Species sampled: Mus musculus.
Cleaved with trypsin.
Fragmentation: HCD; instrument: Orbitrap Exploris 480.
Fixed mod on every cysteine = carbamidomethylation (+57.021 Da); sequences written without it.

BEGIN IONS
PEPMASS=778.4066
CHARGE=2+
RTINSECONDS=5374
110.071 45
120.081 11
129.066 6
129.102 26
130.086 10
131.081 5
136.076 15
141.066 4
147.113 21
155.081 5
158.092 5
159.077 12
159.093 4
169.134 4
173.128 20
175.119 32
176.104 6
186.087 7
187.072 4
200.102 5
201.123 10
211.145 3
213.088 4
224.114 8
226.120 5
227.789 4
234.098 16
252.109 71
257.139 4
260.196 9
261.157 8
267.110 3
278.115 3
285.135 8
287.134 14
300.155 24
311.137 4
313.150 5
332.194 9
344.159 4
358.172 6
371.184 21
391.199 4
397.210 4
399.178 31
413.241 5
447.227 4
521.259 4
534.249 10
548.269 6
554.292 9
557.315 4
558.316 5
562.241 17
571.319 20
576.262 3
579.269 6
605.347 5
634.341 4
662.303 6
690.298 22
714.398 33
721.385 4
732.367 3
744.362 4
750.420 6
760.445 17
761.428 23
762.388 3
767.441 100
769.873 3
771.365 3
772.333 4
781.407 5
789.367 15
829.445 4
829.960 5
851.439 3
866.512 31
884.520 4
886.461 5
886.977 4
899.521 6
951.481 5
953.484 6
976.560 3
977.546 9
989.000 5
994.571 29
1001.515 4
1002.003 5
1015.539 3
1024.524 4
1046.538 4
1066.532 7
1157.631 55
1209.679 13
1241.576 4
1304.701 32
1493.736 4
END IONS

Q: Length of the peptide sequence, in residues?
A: It has 14 residues.

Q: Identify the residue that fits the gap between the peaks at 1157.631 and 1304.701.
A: The difference is 147.070, which corresponds to phenylalanine (F), residue mass 147.068.

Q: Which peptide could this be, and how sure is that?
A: GGHFYQVPVPLADR (confidence 99%)

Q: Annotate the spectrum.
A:
* 767.441 = y7
* 252.109 = b3
* 1157.631 = y10
* 110.071 = imm(H)
* 1304.701 = y11
* 175.119 = y1
* 866.512 = y8
* 399.178 = b4
* 994.571 = y9
* 300.155 = LAD internal
* 690.298 = b6
* 371.184 = a4
* 571.319 = y5
* 562.241 = b5
* 234.098 = b3-18
* 789.367 = b7
* 136.076 = imm(Y)
* 159.077 = AD-28 internal
* 120.081 = imm(F)
* 534.249 = a5
* 554.292 = y5-17
* 977.546 = y9-17
* 224.114 = a3
* 285.135 = HF internal
* 662.303 = a6
* 750.420 = y7-17
* 158.092 = y1-17
* 187.072 = AD internal
* 391.199 = YQV internal
* 311.137 = FY internal
* 257.139 = HF-28 internal
* 344.159 = y3-17
* 721.385 = y12^2
* 397.210 = PLAD internal
* 976.560 = y9-18
* 211.145 = PL internal

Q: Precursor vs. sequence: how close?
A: The error is +2.8 ppm relative to the theoretical m/z of 778.4044.

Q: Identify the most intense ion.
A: At m/z 767.441 the ion is y7, which denotes the last 7 residues (PVPLADR), charge 1+.